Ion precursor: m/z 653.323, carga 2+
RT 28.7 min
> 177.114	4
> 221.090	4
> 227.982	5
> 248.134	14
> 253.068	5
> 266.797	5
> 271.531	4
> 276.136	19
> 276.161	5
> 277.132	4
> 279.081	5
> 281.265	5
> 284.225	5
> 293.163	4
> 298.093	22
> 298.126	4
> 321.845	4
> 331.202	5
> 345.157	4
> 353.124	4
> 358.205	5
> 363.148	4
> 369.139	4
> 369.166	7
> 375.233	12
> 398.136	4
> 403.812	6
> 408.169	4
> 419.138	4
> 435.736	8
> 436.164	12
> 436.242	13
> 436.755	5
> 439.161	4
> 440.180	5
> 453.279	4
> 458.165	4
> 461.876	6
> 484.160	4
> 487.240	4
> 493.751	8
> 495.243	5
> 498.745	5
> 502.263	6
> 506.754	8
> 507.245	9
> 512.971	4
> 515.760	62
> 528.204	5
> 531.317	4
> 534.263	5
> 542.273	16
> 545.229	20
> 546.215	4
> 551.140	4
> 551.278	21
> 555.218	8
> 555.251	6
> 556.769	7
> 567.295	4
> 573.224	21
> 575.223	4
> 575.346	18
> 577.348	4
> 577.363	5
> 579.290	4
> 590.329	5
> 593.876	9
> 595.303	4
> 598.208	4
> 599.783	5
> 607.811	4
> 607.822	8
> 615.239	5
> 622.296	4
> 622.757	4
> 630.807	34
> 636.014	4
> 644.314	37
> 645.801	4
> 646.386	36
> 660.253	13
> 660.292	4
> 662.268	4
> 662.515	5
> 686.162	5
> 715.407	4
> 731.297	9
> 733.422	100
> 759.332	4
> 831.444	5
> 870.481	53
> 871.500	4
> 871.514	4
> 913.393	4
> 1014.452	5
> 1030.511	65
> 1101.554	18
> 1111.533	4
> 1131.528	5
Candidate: [Carbamidomethyl]-FAC[Carbamidomethyl]HSASLTVR
How sure: 0.80
Precursor neutral mass: 1304.631 Da
Peaks accounted for:
- y7, 733.42
- y9, 1030.51
- y9²⁺, 515.76
- y8, 870.48
- prec-H2O²⁺, 644.31
- y6, 646.39
- b4, 573.22
- y10²⁺, 551.28
- a4, 545.23
- b2, 276.14
- y5, 575.35
- y10, 1101.55
- y10-H2O²⁺, 542.27
- b5, 660.25
- b3, 436.16
- y3, 375.23
- y9-NH3²⁺, 507.25
- b6, 731.30
- y8²⁺, 435.74
- b4-H2O, 555.22
- y9-H2O²⁺, 506.75
- b10, 1131.53
- b9-H2O, 1014.45
- y3-NH3, 358.21
- a3, 408.17
- y7-H2O, 715.41
- b8-H2O, 913.39

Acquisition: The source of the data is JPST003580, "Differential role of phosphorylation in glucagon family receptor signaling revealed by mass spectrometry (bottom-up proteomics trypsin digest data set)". Material from Homo sapiens was analysed. Conditions of this sample: strain: FreeStyle 293-F; material: cells; treatment: biotinylated GCGR agonist; dose: 1 µM; time: 10 min. The protease used was trypsin.